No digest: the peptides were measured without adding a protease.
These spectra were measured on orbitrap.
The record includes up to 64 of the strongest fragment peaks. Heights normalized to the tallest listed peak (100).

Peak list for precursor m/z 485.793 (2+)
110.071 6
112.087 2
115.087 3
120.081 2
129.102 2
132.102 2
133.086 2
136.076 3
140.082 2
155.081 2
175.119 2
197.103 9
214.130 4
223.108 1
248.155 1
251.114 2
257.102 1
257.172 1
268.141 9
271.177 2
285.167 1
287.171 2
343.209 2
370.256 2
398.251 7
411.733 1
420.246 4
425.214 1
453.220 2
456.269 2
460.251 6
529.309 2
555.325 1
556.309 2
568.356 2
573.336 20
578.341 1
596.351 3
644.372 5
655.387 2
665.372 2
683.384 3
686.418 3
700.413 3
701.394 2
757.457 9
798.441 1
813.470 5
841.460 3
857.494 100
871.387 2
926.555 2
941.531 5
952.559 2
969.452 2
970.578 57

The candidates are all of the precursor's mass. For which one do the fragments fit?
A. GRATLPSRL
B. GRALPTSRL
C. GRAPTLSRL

Option B, GRALPTSRL.

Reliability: 0.99
Interpreted peaks: y(1) at 132.102, y(5) at 573.336, y(5) 2+ at 287.171, y(6) at 686.418, y(7) at 757.457, b(2) at 214.130, b(3) at 285.167, b(4) at 398.251, b(5) 2+ at 248.155, b(6) at 596.351, b(7) at 683.384, b(8) 2+ at 420.246, y(2)-NH3 at 271.177, y(5)-H2O at 555.325, y(5)-NH3 at 556.309, b(2)-NH3 at 197.103, b(3)-NH3 at 268.141, b(6)-H2O at 578.341, b(7)-H2O at 665.372, b(8)-NH3 2+ at 411.733, a(3) at 257.172, a(4) at 370.256, a(6) at 568.356, a(7) at 655.387, precursor at 970.578, imm R-NH3 at 112.087